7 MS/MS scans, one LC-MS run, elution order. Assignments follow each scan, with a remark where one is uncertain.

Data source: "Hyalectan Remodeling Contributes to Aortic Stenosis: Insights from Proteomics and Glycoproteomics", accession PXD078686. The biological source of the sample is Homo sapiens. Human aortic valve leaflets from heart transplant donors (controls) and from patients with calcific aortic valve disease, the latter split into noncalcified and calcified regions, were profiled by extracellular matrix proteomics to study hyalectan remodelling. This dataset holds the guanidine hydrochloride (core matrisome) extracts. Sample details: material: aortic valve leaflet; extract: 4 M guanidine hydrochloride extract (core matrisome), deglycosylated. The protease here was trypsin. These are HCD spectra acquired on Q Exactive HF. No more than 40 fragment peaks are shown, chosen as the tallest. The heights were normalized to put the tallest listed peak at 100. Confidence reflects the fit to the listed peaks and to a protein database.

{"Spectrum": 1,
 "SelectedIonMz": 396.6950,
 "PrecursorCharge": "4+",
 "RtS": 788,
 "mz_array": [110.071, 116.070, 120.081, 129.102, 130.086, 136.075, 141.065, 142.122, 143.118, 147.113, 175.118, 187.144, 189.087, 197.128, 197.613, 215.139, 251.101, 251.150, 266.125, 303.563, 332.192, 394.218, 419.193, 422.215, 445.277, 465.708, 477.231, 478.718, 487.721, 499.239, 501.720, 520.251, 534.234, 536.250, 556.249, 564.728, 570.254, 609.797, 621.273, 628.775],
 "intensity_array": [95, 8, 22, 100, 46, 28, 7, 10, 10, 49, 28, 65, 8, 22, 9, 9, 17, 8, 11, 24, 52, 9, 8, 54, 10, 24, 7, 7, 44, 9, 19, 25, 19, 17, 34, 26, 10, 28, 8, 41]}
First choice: LTIGEGQQHHLGGAK with a calcium ion in place of two protons (+37.947 Da) (unlocalised) (possible)
Explained peaks:
- imm H, 110.071
- y1-H2O, 129.102
- y1-NH3, 130.086
- y1, 147.113
- a2, 187.144
- b2-H2O, 197.128
- b2, 215.139
- int(HL), 251.150
- int(QH), 266.125
- y4, 332.192
- y5, 445.277
- b9²⁺, 501.720
- b10²⁺, 570.254
- y12²⁺, 628.775

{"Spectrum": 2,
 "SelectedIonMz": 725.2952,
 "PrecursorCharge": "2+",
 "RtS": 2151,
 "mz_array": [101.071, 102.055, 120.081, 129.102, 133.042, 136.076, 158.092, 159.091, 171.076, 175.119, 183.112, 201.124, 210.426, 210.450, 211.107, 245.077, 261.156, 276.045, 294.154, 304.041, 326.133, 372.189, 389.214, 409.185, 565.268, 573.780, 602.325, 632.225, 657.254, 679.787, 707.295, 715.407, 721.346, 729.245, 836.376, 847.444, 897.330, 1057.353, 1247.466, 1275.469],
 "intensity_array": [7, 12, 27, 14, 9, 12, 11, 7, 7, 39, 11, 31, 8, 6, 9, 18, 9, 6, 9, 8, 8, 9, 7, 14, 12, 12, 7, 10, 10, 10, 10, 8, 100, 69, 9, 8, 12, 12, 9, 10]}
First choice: C[+39.9949]C[+57.0215]PGRDPAC[+57.0215]FAR (probable)
Source protein: Somatomedin-B and thrombospondin type-1 domain-containing protein (SBSPON, Q8IVN8)
Position in protein: 28-39
Stretches of unproven order: C1-C2, P3-R5, P7-A8, F10-A11
Explained peaks:
- imm F, 120.081
- imm C(cam), 133.042
- y1-NH3, 158.092
- y1, 175.119
- a2, 276.045
- b2, 304.041
- y10-NH3²⁺, 565.268
- y10²⁺, 573.780
- y6, 721.346
- b6, 729.245
- y7, 836.376
- b8, 897.330
- b9, 1057.353
- b11, 1275.469

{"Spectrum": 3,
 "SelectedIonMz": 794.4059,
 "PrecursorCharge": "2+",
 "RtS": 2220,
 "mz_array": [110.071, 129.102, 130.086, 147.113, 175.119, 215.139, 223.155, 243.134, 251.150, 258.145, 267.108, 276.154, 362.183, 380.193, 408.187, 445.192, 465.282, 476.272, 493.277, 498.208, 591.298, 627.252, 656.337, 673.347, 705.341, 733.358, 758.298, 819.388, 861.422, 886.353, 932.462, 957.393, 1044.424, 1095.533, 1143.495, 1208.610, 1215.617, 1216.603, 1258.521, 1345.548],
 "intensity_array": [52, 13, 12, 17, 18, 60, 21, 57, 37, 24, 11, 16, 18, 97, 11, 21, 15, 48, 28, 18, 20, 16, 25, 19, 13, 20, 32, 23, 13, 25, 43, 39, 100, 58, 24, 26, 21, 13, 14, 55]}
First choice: LEHLYLNNN[+0.9840]SIEK (confident)
Source protein: Prolargin (PRELP, P51888)
Position in protein: 313-325
Stretches of unproven order: L1-E2, S10-I11
Explained peaks:
- imm H, 110.071
- y1-H2O, 129.102
- y1-NH3, 130.086
- y1, 147.113
- a2, 215.139
- int(HL-CO), 223.155
- b2, 243.134
- int(HL), 251.150
- y2-H2O, 258.145
- int(EH), 267.108
- y2, 276.154
- b3-H2O, 362.183
- b3, 380.193
- int(N[+0.9840]SIE), 445.192
- a4, 465.282
- y4, 476.272
- b4, 493.277
- y5, 591.298
- b5, 656.337
- y11²⁺, 673.347
- y6, 705.341
- y7, 819.388
- y8, 932.462
- y9, 1095.533
- y10, 1208.610

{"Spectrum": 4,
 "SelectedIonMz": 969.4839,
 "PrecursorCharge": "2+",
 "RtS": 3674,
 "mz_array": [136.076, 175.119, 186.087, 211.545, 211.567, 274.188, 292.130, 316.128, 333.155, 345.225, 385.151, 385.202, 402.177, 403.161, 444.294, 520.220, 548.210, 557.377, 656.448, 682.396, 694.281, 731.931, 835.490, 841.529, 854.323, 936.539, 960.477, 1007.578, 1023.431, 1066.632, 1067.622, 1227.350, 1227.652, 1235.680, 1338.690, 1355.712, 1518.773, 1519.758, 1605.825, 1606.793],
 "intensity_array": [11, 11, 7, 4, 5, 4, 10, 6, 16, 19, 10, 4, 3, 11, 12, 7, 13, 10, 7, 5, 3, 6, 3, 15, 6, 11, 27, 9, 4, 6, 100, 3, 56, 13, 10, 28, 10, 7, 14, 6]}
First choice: QGFSYQC[+57.0215]PQ[+0.9840]GQVIVAVR (probable)
Source protein: Dermatopontin (DPT, Q07507)
Position in protein: 44-60
Stretches of unproven order: Q1-G2, P8-Q9, G10-Q11
Explained peaks:
- imm Y, 136.076
- y1, 175.119
- b2, 186.087
- y2, 274.188
- int(YQ), 292.130
- b3-NH3, 316.128
- b3, 333.155
- y3, 345.225
- b4-H2O, 402.177
- b4-NH3, 403.161
- y4, 444.294
- y5, 557.377
- y6, 656.448
- b6-NH3, 694.281
- y8, 841.529
- b7-NH3, 854.323
- prec-H2O²⁺, 960.477
- y10, 1067.622
- y11, 1227.652
- y12-NH3, 1338.690
- y12, 1355.712
- y13, 1518.773

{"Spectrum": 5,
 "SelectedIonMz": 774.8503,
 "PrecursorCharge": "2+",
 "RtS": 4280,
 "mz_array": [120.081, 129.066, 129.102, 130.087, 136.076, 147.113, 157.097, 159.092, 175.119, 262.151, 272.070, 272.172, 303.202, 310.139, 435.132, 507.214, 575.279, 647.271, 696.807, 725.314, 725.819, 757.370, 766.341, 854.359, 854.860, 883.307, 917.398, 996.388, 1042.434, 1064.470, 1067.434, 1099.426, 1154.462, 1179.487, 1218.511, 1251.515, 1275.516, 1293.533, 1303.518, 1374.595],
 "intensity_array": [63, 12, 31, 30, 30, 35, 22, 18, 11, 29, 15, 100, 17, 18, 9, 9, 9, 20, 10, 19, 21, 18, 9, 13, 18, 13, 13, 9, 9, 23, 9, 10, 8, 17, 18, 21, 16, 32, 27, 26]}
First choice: no peptide assigned

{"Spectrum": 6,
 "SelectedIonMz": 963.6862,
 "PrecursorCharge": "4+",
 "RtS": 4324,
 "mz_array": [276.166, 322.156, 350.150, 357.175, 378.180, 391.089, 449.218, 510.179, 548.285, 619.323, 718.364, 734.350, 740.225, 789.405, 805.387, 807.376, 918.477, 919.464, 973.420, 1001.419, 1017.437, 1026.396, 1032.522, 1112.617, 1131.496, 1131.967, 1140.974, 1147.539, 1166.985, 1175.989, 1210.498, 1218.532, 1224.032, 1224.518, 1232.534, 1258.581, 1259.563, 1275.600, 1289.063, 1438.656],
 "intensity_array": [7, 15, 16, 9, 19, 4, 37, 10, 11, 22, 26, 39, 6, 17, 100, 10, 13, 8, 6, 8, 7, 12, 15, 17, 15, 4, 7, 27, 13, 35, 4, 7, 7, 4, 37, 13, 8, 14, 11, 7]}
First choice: YWC[+57.0215]N[+0.9840]DGKTPGAVNAC[+57.0215]HLSC[+57.0215]SALLQDNIADAVAC[+57.0215]AK (probable)
Source protein: Lysozyme C (LYZ, P61626)
Position in protein: 81-115
Stretches of unproven order: Y1-W2, N4-D5, G6-T8, P9-L17, S18-A21, C33-K35
Explained peaks:
- a2, 322.156
- b2, 350.150
- int(LQD), 357.175
- y3, 378.180
- int(C[+57.0215]N[+0.9840]D), 391.089
- y4, 449.218
- b3, 510.179
- y5, 548.285
- y6, 619.323
- y7, 734.350
- b5, 740.225
- y8, 805.387
- y9, 918.477
- b17²⁺, 973.420
- b8, 1026.396
- y10, 1032.522
- b20-NH3²⁺, 1131.967
- y11, 1147.539
- b21-H2O²⁺, 1166.985
- b21²⁺, 1175.989
- b22-NH3²⁺, 1224.032
- b22²⁺, 1232.534
- y12-NH3, 1258.581
- y12, 1275.600
- b23²⁺, 1289.063

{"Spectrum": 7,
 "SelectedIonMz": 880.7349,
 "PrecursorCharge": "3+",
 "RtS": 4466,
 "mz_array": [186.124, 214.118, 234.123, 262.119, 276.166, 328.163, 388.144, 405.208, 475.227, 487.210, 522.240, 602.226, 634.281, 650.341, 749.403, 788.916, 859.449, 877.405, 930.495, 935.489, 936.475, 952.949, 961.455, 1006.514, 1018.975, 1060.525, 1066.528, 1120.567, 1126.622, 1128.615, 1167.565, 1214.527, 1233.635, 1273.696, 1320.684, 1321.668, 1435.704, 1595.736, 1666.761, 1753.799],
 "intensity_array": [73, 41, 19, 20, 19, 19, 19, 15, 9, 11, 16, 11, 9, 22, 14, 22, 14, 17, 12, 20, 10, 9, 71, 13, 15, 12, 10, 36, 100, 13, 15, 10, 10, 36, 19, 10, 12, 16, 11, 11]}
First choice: NVNFEDPASAC[+57.0215]DSINAWVKN[+0.9840]ETR with an M+2 precursor (possible); alternatively NVNFEDPASAC[+57.0215]DSIN[+0.9840]AWVKNETR with an M+2 precursor (unlikely)
Explained peaks (best match):
- a2, 186.124
- b2, 214.118
- y2, 276.166
- b3, 328.163
- y3, 405.208
- b4, 475.227
- int(PASAC[+57.0215]D), 602.226